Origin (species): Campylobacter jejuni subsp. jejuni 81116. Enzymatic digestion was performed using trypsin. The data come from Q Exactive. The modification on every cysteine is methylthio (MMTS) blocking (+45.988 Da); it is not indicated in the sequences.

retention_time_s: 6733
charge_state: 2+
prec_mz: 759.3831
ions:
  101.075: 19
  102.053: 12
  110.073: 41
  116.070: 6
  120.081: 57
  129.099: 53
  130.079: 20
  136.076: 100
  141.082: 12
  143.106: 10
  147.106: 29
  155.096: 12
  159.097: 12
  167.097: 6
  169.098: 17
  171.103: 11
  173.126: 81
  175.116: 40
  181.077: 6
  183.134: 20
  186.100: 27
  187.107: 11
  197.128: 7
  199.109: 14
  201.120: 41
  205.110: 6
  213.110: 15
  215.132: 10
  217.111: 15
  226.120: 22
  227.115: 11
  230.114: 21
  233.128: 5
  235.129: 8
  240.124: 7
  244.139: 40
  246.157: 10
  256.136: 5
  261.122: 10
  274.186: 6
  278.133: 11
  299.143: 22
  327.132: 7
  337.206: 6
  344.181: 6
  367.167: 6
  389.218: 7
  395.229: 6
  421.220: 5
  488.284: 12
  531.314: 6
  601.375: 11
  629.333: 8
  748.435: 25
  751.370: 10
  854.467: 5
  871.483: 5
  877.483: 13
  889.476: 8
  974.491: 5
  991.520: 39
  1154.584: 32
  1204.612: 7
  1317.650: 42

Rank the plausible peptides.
{"TVYYNEFLVVDR": "99%"}

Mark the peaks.
mz,ion
175.12,y(1)
389.22,y(3)
488.28,y(4)
601.38,y(5)
748.44,y(6)
877.48,y(7)
991.52,y(8)
1154.58,y(9)
1317.65,y(10)
201.12,b(2)
974.49,y(8)-NH3
173.13,a(2)
327.13,int. YY
120.08,imm(F)
136.08,imm(Y)

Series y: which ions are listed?
y1, y3, y4, y5, y6, y7, y8, y9 and y10.

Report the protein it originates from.
Uncharacterized protein (BBI66_00550, A0A5T0NGT7), residues 97 to 108 (other genes whose proteins hold it: 4).